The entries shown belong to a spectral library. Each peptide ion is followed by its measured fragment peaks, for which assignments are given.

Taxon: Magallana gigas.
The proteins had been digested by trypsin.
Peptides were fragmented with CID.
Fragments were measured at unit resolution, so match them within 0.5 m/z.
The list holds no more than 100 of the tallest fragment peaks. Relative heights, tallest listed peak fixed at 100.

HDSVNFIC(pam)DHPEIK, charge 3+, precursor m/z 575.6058
  1102.40|6 = b9
  974.43|4
  964.43|6
  913.40|14 = y7 M+1
  912.40|30 = y7
  848.64|4
  832.50|5
  831.43|10
  815.51|4
  814.47|5 = b7 M+1
  813.42|9 = b7
  799.19|4
  796.20|4
  795.42|5
  794.52|28 = y13²⁺
  791.08|5
  790.06|30 = b13²⁺
  785.63|6
  781.50|4
  777.28|6
  776.10|4
  767.08|4
  760.42|10
  744.91|4
  739.44|7
  738.18|13
  737.12|22 = y12²⁺
  734.35|19
  733.53|100 = b12²⁺
  725.55|13
  724.53|15 = b12-H2O²⁺
  719.60|6
  717.41|5
  706.07|6
  701.32|16 = b6 M+1
  700.37|32 = b6
  699.57|7
  693.52|4
  691.56|8
  690.85|57
  687.95|13
  687.05|5
  671.31|4
  665.09|42
  664.32|44
  663.00|7
  662.13|30
  661.52|11
  659.51|5
  653.27|6
  650.40|6
  649.75|5
  644.39|5
  642.33|6
  633.84|10
  633.16|18
  632.41|5
  630.88|4
  623.41|6 = y5
  621.37|5
  620.40|20 = b10²⁺
  611.76|21
  610.90|5
  607.81|5
  606.97|5
  606.23|6
  597.72|6
  587.33|5
  586.33|5
  566.92|22
  566.03|18
  564.24|6
  563.22|6
  558.90|8
  558.24|4
  557.32|12
  554.31|6 = b5 M+1
  553.19|18 = b5
  551.60|11 = b9²⁺
  549.17|4
  547.80|5
  536.51|4
  535.43|4
  530.48|18
  529.28|4
  513.32|6 = y8²⁺
  487.36|6 = y4 M+1
  486.28|19 = y4
  482.91|21
  474.80|11
  456.91|9 = y7²⁺
  447.36|6
  430.26|9
  389.28|4 = y3
  350.74|4
  312.41|7
  290.19|5
  260.21|19 = y2
  253.13|6 = b2
  218.17|9
Confidence: 0.90

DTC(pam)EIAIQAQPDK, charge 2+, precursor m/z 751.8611
  1357.60|9
  1145.47|40 = b10 M+1
  1144.50|100 = b10
  1112.61|10 = y10
  1035.18|8
  1019.72|9
  1017.47|27 = b9 M+1
  1016.41|81 = b9
  1013.58|12
  998.48|10 = b9-H2O
  984.55|9 = y9 M+1
  983.62|31 = y9
  946.49|8 = b8 M+1
  945.43|22 = b8
  935.13|31
  934.50|33
  929.63|11
  920.01|8
  915.45|7
  876.63|9
  871.54|24 = y8 M+1
  870.48|70 = y8
  867.37|15
  866.42|42
  865.36|57
  859.43|47
  856.76|11
  853.63|12
  852.43|14
  851.32|10
  840.11|7
  818.51|21 = b7 M+1
  817.42|72 = b7
  800.52|13 = y7 M+1
  799.41|61 = y7
  789.08|10
  787.71|8
  769.09|8
  768.39|8
  743.37|31
  742.72|48 = parent-H2O²⁺
  740.39|14
  739.65|15
  737.60|8
  735.35|11
  734.43|41
  733.55|23
  731.63|26
  729.57|8
  725.80|21
  722.46|16
  720.98|11
  717.81|9
  716.76|49
  712.08|13
  708.34|8
  705.20|10 = b6 M+1
  704.33|41 = b6
  703.46|11
  702.51|30
  701.41|90
  699.44|15
  698.53|11
  697.43|10
  695.00|28
  693.99|41
  687.30|22 = y6 M+1
  686.38|88 = y6
  685.52|18
  683.69|9
  680.58|16
  679.59|9
  676.65|9
  670.95|9
  669.38|11 = y6-NH3
  653.95|22
  651.59|11
  645.12|30
  644.03|62 = y11²⁺
  637.42|27
  636.40|11
  634.33|8 = b5 M+1
  633.40|34 = b5
  615.33|11 = b5-H2O
  605.22|14 = a5
  575.34|10
  565.44|10
  564.38|7
  558.31|40 = y5
  520.24|8 = b4
  488.25|8 = y4 M+1
  487.29|32 = y4
  478.27|8
  470.30|23 = y4-NH3
  469.32|11 = y4-H2O
  458.19|8
  433.50|14
  415.26|8
  359.28|76 = y3
  341.28|7 = y3-H2O
Confidence: 0.90